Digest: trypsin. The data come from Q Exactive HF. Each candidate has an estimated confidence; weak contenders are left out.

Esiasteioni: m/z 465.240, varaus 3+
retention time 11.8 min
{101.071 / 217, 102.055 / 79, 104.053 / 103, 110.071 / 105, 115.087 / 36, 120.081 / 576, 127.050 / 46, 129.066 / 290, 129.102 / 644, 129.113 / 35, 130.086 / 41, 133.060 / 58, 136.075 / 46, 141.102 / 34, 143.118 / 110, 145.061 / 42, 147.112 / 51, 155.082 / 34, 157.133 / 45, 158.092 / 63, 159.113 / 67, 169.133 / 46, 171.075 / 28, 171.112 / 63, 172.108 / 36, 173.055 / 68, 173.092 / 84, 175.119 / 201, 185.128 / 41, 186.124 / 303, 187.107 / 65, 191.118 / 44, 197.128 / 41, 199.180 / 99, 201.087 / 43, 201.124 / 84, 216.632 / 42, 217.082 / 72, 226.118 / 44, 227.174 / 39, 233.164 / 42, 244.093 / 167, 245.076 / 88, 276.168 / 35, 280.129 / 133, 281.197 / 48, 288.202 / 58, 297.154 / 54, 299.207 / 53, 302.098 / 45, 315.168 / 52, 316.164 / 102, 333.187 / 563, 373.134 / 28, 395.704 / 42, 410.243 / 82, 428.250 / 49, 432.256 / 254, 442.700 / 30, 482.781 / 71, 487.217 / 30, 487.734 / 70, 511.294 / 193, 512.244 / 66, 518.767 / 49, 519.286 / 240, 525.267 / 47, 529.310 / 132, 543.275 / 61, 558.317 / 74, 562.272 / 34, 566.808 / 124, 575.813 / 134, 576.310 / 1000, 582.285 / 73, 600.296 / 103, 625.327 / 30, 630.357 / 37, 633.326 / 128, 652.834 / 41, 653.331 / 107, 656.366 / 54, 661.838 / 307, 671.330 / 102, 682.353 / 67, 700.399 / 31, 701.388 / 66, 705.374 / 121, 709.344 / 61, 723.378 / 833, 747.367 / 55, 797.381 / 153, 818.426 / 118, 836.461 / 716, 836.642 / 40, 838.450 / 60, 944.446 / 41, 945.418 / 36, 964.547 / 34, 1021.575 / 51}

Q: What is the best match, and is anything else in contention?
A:
#1 AGDEGKLFGSVGTR 99%

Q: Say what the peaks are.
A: a2 at 101.071 | imm(E) at 102.055 | imm(F) at 120.081 | internal-GS-H2O at 127.050 | b2 at 129.066 | imm(R) at 129.113 | internal-GS at 145.061 | y1-NH3 at 158.092 | internal-SV-CO at 159.113 | internal-GD at 173.055 | y1 at 175.119 | internal-GK at 186.124 | internal-SV at 187.107 | y4++ at 216.632 | internal-DE-CO at 217.082 | b3 at 244.093 | internal-DE at 245.076 | y2 at 276.168 | internal-EGK-H2O at 297.154 | internal-GKL at 299.207 | internal-GDE at 302.098 | internal-EGK at 315.168 | y3-NH3 at 316.164 | y3 at 333.187 | b4 at 373.134 | internal-EGKL at 428.250 | y4 at 432.256 | y9++ at 482.781 | y10++ at 511.294 | y5 at 519.286 | y11-H2O++ at 566.808 | y11++ at 575.813 | y6 at 576.310 | y12++ at 633.326 | y13-H2O++ at 652.834 | y13++ at 661.838 | b7 at 671.330 | y7 at 723.378 | y8 at 836.461 | b10-H2O at 944.446 | y9 at 964.547 | y10 at 1021.575

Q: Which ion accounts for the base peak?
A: Peak at m/z 576.310, assigned y6: the last 6 residues (GSVGTR), charge 1+.

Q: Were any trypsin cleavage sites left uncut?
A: Missed cleavage count: 1; located after K6.

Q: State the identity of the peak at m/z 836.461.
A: m/z: 836.461 | Ion: y8 | Description: the last 8 residues (LFGSVGTR), charge 1+